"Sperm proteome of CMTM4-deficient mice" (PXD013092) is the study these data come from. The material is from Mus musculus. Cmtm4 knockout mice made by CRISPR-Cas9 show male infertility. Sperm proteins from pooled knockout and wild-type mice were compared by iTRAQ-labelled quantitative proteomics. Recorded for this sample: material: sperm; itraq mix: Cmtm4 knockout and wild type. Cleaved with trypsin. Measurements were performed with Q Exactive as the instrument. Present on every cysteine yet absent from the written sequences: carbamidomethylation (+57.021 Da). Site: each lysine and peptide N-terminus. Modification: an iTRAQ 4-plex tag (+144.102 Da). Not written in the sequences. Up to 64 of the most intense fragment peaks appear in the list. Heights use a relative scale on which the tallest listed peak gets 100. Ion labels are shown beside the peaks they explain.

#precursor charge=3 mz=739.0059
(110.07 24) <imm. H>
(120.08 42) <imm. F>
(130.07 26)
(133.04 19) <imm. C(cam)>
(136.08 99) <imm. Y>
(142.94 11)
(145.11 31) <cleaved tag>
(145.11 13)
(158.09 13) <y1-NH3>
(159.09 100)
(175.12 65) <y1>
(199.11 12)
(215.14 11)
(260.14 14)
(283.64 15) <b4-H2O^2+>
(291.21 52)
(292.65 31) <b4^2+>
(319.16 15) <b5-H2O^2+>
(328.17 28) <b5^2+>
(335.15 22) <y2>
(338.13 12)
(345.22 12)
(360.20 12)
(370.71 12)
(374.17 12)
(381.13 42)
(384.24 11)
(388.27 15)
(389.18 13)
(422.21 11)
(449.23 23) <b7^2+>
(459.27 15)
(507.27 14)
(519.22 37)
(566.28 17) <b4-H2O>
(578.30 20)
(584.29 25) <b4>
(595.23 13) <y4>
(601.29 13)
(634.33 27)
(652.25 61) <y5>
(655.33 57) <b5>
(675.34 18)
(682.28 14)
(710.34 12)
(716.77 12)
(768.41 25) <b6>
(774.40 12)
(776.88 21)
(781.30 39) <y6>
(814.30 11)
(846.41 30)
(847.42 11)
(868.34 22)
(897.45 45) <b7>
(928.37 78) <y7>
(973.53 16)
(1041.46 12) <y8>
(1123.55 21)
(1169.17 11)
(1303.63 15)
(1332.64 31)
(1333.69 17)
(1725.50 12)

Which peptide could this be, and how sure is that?
THNSALEYNIFEGMECR (prob. 99%)

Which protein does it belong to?
Dihydropyrimidinase-related protein 2 (Dpysl2, O08553), residues 424 to 440.